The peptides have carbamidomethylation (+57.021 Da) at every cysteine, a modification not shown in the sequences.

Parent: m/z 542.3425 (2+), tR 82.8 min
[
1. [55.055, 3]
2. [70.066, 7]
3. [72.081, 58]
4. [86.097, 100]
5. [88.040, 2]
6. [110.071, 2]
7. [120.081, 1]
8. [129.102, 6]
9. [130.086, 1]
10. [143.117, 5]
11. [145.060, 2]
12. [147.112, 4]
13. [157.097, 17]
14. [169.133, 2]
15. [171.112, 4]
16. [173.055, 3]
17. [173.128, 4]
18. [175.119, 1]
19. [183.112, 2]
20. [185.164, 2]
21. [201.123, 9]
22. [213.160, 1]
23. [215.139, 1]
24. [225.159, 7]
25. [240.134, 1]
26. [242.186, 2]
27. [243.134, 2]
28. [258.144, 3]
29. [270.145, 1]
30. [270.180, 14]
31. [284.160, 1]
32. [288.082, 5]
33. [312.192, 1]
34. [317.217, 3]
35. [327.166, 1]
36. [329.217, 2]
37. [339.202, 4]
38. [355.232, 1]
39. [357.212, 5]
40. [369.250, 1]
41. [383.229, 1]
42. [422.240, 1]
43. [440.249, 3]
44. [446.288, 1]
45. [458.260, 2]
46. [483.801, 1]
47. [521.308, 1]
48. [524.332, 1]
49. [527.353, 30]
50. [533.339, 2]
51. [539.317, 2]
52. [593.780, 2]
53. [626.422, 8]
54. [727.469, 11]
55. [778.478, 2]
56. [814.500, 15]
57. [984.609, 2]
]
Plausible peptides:
- VGLSTVPLGLK (almost certain, 99%)
Modifications: none; Calculated mass: 1082.6699 Da; Error: +0.5 ppm; Matched intensity: 87%; Backbone bonds with an ion: 8 of 10; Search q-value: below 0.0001; Precursor neutral mass: 1082.670 Da; Order not shown by the fragments: P7-L8, G9-L10
Labelled peaks:
imm(P): 70.07
imm(V): 72.08
imm(L/I): 86.10
a2: 129.10
y1-NH3: 130.09
internal-GL-CO: 143.12
y1: 147.11
b2: 157.10
internal-GL: 171.11
internal-LS-CO: 173.13
internal-LS-H2O: 183.11
internal-LS: 201.12
internal-GLS-H2O: 240.13
a3: 242.19
internal-GLS: 258.14
b3: 270.18
y3: 317.22
a4: 329.22
b4-H2O: 339.20
y7-H2O++: 355.23
b4: 357.21
b5-H2O: 440.25
b5: 458.26
y10-H2O++: 483.80
y5: 527.35
precursor-H2O++: 533.34
b6-H2O: 539.32
y6: 626.42
y7: 727.47
y8: 814.50
y10: 984.61

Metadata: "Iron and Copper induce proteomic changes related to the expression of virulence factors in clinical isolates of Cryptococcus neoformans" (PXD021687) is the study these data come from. Sample from Cryptococcus neoformans VNI. Sample conditions: strain: clinical isolate 2807 (VNI); material: cytoplasmic protein extract of yeast cells; medium: minimal medium. Cleaved with trypsin. The spectra were recorded on Q Exactive HF.